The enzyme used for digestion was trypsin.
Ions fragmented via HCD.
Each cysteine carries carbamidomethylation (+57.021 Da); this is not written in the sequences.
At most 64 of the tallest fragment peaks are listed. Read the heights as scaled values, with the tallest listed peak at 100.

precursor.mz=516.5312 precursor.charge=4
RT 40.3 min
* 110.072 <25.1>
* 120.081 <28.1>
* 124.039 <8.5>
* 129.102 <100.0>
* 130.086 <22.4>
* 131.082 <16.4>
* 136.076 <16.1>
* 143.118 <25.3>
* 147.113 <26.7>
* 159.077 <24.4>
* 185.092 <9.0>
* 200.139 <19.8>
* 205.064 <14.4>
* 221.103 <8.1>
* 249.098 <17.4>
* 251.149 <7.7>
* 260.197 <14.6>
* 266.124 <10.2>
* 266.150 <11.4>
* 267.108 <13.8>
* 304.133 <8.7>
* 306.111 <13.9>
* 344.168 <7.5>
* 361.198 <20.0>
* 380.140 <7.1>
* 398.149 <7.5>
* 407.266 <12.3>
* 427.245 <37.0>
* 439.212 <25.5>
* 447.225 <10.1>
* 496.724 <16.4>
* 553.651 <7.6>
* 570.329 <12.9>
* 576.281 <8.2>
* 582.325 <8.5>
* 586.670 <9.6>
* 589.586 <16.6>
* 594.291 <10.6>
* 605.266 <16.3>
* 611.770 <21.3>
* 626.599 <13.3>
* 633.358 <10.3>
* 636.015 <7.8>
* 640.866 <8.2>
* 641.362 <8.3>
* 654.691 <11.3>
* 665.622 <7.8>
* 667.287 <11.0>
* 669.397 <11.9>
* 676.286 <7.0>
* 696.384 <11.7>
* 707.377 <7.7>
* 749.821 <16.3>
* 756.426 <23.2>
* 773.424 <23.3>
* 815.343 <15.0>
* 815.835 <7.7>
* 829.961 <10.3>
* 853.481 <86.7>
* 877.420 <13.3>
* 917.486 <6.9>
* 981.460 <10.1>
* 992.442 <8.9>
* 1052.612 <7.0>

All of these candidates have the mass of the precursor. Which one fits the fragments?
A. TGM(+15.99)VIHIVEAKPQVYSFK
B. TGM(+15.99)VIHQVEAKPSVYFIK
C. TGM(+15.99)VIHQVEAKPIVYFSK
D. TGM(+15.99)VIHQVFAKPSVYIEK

(B)

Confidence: 99%
Ions assigned: 147.11 y1, 260.20 y2, 407.27 y3, 570.33 y4, 669.40 y5, 756.43 y6, 853.48 y7, 427.25 y7²⁺, 1052.61 y9, 640.87 y11²⁺, 773.42 y13²⁺, 829.96 y14²⁺, 553.65 y14³⁺, 586.67 y15³⁺, 654.69 y17³⁺, 159.08 b2, 306.11 b3, 129.10 y1-H2O, 130.09 y1-NH3, 582.33 y10-H2O²⁺, 696.38 y12-NH3²⁺, 131.08 a2, 185.09 int. PS, 200.14 int. AK, 205.06 int. GM(+15.99), 251.15 int. IH, 266.12 int. HQ, 304.13 int. GM(+15.99)V, 447.23 int. PSVY, 594.29 int. PSVYF, 707.38 int. PSVYFI, 110.07 immonium H, 120.08 immonium F, 136.08 immonium Y, 641.36 y11²⁺ iso1